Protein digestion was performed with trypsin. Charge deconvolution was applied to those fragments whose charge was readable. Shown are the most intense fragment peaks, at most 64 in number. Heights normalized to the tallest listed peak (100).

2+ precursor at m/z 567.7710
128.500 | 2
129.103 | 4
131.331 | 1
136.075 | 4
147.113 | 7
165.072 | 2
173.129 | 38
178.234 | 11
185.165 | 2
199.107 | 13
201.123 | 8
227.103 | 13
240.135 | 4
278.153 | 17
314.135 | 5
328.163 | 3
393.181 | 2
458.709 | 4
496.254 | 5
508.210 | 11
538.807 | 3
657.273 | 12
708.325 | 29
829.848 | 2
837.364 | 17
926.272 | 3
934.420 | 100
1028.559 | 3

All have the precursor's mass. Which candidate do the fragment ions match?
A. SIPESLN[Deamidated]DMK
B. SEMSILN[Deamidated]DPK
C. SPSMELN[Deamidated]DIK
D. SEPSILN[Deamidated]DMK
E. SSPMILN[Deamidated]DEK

SIPESLN[Deamidated]DMK, option A. Matched fragment ions of the b and y series: 8 for A, 1 for B, 1 for C, 5 for D and 1 for E.

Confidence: 99%
What each peak is: {"y1-H2O": 129.10, "y1": 147.11, "a2": 173.13, "internal PE-CO": 199.11, "b2": 201.12, "internal PE": 227.10, "y2": 278.15, "internal PES": 314.14, "y3": 393.18, "y8-H2O++": 458.71, "y4": 508.21, "internal PESLN[Deamidated]D": 657.27, "y6": 708.33, "y7": 837.36, "y8": 934.42}